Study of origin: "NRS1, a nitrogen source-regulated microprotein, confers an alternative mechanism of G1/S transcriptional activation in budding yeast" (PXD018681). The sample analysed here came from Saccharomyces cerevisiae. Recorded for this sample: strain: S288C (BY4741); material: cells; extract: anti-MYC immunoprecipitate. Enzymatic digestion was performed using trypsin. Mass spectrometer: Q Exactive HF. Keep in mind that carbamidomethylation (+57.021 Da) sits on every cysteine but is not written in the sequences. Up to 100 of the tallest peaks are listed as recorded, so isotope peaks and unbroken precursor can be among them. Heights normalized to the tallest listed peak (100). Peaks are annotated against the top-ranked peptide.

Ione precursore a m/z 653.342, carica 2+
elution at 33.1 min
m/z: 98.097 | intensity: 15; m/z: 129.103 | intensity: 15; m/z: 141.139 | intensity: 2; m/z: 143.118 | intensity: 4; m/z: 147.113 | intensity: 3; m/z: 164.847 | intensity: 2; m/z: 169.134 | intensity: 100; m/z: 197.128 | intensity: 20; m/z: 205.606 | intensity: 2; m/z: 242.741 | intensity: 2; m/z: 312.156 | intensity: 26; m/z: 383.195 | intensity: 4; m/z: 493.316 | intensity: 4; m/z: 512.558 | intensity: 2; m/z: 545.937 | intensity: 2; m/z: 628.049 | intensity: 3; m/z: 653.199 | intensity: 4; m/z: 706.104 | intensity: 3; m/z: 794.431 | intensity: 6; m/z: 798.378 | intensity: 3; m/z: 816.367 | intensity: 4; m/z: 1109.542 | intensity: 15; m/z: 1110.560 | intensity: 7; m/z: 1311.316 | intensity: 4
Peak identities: a2 169.13 | b3 312.16 | b2 197.13 | y1-H2O 129.10 | y10 1109.54 | y7 794.43 | b4 383.20 | y4 493.32 | y1 147.11
Call: (+26)-AVDAETAEKAFK
Probability: 0.75